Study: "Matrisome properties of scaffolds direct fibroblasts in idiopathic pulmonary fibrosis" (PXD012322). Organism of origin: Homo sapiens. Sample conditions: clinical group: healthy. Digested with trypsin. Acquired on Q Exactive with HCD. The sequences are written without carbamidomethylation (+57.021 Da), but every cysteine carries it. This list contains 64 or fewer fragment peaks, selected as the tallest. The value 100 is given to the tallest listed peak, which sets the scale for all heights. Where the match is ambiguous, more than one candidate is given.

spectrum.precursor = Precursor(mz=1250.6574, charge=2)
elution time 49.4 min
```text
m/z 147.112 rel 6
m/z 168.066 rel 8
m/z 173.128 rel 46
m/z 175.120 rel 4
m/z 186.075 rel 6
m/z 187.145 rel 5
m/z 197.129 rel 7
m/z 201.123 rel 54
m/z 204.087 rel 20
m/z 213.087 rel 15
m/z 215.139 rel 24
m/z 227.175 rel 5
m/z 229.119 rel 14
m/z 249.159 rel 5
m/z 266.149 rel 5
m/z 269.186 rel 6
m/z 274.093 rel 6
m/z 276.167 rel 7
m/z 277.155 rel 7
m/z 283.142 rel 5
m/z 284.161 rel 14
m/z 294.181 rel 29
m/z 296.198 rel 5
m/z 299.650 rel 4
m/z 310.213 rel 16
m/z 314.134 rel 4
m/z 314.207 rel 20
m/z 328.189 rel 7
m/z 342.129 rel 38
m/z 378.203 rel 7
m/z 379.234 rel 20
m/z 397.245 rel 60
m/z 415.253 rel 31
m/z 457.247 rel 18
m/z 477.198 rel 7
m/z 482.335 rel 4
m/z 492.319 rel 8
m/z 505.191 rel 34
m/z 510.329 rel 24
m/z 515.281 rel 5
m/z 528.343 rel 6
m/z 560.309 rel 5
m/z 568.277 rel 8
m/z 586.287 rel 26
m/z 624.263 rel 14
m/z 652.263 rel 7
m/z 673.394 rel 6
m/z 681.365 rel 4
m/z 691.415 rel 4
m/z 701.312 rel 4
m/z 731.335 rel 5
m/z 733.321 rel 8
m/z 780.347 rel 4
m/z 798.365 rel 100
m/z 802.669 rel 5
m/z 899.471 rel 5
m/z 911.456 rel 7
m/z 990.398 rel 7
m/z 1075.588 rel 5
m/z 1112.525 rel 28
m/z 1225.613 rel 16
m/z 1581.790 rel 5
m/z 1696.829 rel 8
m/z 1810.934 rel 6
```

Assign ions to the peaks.
147.112 -> y1; 173.128 -> a2; 187.145 -> LT-28 internal; 197.129 -> LT-18 internal; 201.123 -> b2; 213.087 -> PD internal; 215.139 -> LT internal; 227.175 -> LL internal; 229.119 -> LD internal; 277.155 -> y2-17; 294.181 -> y2; 296.198 -> b3-18; 314.207 -> b3; 342.129 -> PDE internal; 378.203 -> TLY internal; 397.245 -> b4-18; 415.253 -> b4; 457.247 -> y3; 505.191 -> PDEY internal; 510.329 -> b5-18; 528.343 -> b5; 568.277 -> y4-18; 586.287 -> y4; 652.263 -> PDEYF internal; 673.394 -> b6-18; 701.312 -> y5; 780.347 -> y6-18; 798.365 -> y6; 911.456 -> y7; 1112.525 -> y9; 1225.613 -> y10; 1581.790 -> y13; 1696.829 -> y14

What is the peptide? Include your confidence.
{"SLLTLYLDNNKISNIPDEYFK": 0.99}